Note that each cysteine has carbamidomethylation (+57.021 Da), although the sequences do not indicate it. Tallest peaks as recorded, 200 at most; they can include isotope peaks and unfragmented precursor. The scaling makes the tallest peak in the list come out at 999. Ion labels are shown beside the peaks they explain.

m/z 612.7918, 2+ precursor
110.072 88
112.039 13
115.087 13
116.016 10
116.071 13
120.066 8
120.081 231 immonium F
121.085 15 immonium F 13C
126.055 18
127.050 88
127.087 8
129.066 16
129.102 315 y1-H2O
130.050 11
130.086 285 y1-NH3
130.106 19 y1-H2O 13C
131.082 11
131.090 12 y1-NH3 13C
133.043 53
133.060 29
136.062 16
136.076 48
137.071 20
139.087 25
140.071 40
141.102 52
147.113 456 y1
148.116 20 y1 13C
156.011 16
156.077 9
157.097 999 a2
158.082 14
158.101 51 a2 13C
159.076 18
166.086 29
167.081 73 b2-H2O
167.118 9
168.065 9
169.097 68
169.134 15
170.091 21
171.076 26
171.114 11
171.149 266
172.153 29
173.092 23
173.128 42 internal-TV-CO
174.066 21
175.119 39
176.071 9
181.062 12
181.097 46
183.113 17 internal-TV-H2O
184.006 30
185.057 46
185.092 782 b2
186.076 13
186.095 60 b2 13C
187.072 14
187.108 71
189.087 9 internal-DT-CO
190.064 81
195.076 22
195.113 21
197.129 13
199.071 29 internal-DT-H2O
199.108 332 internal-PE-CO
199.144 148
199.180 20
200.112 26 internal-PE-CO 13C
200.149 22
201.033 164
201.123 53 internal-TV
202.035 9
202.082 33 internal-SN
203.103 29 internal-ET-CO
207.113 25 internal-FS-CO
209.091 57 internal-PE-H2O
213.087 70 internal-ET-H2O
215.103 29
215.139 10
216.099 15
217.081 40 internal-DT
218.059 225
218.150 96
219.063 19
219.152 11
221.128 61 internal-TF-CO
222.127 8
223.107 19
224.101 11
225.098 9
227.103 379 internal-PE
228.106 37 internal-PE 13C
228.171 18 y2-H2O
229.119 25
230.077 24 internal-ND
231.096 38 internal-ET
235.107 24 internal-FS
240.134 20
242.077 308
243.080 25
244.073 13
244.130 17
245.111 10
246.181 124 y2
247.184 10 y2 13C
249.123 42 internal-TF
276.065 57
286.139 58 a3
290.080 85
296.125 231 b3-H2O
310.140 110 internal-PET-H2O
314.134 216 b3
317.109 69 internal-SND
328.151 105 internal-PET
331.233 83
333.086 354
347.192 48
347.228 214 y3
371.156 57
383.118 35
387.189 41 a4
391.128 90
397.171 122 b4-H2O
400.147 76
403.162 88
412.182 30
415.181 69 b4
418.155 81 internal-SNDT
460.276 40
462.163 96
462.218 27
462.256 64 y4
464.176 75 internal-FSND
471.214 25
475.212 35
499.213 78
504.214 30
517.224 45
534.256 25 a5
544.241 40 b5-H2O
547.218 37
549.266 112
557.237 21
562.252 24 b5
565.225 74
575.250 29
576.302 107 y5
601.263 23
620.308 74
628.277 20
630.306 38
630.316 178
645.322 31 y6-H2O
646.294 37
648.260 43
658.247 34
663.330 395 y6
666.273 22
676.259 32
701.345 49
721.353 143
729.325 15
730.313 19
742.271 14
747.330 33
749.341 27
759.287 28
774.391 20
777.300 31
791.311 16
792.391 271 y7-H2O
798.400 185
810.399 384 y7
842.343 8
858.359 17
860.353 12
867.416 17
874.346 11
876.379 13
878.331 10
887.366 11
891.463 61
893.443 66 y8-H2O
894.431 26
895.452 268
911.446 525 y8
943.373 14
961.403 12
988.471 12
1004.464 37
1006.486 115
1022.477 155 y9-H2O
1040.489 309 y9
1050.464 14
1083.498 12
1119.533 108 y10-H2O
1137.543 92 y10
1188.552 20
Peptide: SPETFSNDTVK
How sure: 99%
Mods: none | Calculated monoisotopic mass: 1223.5670 Da | Cleavages seen: 10 of 10 | Residues the ladder does not order: none

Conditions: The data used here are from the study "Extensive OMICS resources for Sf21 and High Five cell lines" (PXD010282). Species in the dataset: Spodoptera frugiperda and Trichoplusia ni. Experimental condition: strain: Sf21; material: cells; extract: tryptic peptides, high pH reversed-phase prefractionated; method: MaxQuant Andromeda peak list, HCD FTMS. Peptides were generated by digestion with trypsin. Fragments with a clear isotope pattern were recalculated as singly charged ions.